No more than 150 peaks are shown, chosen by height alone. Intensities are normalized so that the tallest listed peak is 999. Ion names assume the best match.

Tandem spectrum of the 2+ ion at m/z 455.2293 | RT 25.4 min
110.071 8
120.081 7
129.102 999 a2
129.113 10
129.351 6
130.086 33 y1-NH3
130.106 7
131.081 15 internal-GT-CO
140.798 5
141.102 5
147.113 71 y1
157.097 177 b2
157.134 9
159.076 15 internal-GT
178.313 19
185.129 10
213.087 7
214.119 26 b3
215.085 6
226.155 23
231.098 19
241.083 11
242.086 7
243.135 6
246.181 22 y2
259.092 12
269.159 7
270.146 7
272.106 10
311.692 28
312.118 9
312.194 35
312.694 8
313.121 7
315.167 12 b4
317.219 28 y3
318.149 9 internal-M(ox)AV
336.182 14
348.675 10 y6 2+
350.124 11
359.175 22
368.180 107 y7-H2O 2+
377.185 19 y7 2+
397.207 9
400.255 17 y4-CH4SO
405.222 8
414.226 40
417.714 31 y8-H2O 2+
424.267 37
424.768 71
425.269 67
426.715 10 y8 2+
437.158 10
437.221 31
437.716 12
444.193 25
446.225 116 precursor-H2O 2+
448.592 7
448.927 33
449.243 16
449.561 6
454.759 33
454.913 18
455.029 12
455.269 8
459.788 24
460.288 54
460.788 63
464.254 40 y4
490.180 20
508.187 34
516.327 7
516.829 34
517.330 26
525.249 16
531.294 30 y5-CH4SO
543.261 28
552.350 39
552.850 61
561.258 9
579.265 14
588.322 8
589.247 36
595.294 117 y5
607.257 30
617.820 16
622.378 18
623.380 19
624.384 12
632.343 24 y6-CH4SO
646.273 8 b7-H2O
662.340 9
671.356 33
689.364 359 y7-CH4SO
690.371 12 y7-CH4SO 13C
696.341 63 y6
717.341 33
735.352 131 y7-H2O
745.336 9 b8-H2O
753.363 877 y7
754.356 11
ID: GVGTMM(ox)AVK
Estimated confidence: probable, 85%
Runners-up: GVGTM(ox)MAVK - unlikely, 15%
Modifications: oxidation on M6 | Calculated monoisotopic mass: 908.4460 Da | Share of listed intensity explained: 70% | Backbone bonds with an ion: 8 of 8 | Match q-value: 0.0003 | Order not fixed by the main ion series: none

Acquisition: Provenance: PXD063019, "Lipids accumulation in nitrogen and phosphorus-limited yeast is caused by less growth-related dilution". Organisms in this study: Yarrowia lipolytica and Rhodotorula toruloides. Sample details: strain: IFO0880; material: cells; method: label-free data-dependent acquisition, Orbitrap Fusion Lumos. The digestion used trypsin. MS2 fragmentation method: HCD.